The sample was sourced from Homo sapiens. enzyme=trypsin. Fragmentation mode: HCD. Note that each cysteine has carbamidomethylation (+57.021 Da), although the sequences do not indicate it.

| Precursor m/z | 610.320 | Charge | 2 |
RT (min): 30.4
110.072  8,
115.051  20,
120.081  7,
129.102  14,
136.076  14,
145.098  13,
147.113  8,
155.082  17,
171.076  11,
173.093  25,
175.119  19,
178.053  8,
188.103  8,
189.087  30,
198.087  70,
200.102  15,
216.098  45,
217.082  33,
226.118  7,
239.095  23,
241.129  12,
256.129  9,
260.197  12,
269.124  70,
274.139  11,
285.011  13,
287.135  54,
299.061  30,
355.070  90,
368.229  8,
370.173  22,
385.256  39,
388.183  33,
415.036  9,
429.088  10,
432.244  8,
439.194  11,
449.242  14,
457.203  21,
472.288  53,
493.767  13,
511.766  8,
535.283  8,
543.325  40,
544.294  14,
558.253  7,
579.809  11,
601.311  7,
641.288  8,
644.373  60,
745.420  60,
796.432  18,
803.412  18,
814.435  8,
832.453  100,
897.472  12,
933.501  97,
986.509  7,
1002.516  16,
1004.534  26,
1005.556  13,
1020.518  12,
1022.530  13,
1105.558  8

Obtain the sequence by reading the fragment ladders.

The neutral mass is 1218.625 Da for the 2+ precursor at m/z 610.320.

From the C-terminus, the y series, with water plus one proton (19.018) as its origin:
y1 175.119: +156.101 = R
y3 385.256: +210.137 = a mass that would fit L/I + P
y4 472.288: +87.032 = S
y5 543.325: +71.037 = A
y6 644.373: +101.048 = T
y7 745.420: +101.047 = T
y8 832.453: +87.033 = S
y9 933.501: +101.048 = T
y10 1004.534: +71.033 = A
What is left from the last y ion to MH+: 215.10 = a mass that would fit N + T, or Q + S

b ions read from the N-terminal end; the starting point is a proton (1.007):
b? 115.051: +114.044 = a mass that would fit N, or G + G
b? 216.098: +101.047 = T
b? 287.135: +71.037 = A
b? 388.183: +101.048 = T

Result: (114.044 Da)TATSTTAS(210.137 Da)R, incomplete where a mass is shown.

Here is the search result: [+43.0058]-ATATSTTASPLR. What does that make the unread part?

The gap of 114.044 is [+43.0058]-A, calculated 114.043.
The gap of 210.137 is PL, calculated 210.137.
Peptide mass: 1218.620 Da (calculated).

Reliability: 99%
Matched peaks: 115.051 (b1); 145.098 (int(TA-28)); 155.082 (int(TA-18)); 171.076 (int(TS-18)); 173.093 (int(TA)); 175.119 (y1); 188.103 (a2); 189.087 (int(TS)); 198.087 (b2-18); 216.098 (b2); 256.129 (int(ASP)); 269.124 (b3-18); 274.139 (int(TAT)); 287.135 (b3); 368.229 (y3-17); 370.173 (b4-18); 385.256 (y3); 388.183 (b4); 457.203 (b5-18); 472.288 (y4); 493.767 (y10-18^2); 543.325 (y5); 544.294 (y11-18^2); 558.253 (b6-18); 601.311 (parent-18^2); 644.373 (y6); 745.420 (y7); 814.435 (y8-18); 832.453 (y8); 933.501 (y9); 1004.534 (y10)